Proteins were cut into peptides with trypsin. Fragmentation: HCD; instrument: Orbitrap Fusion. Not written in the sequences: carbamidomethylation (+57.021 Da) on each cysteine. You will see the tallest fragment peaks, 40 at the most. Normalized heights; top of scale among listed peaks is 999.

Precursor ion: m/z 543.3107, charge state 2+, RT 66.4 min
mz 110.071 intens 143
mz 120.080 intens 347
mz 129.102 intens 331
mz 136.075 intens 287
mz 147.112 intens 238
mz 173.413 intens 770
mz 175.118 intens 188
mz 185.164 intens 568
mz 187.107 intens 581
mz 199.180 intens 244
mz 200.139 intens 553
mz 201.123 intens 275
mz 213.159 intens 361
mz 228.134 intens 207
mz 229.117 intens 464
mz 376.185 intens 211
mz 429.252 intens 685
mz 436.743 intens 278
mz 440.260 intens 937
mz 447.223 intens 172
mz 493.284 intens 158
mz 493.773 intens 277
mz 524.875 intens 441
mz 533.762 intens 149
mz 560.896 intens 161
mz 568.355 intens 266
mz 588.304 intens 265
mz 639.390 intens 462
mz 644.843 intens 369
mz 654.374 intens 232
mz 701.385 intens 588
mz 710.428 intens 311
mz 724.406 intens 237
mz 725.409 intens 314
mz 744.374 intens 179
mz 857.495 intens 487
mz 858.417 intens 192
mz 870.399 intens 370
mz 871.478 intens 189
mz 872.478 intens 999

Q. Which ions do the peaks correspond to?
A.
175.118 y1
440.260 y4
568.355 y5
639.390 y6
710.428 y7
857.495 y8
429.252 y8++
493.773 y9++
229.117 b2
376.185 b3
447.223 b4
201.123 a2
120.080 F immonium

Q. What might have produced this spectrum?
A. VEFAAKPPAR (99%)

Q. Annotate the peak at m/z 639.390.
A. The ion y6 gives the peak at m/z 639.390; it corresponds to the last 6 residues (AKPPAR), charge 1+.

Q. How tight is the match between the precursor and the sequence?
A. Taking 543.3087 as the calculated m/z, the error equals +3.6 ppm.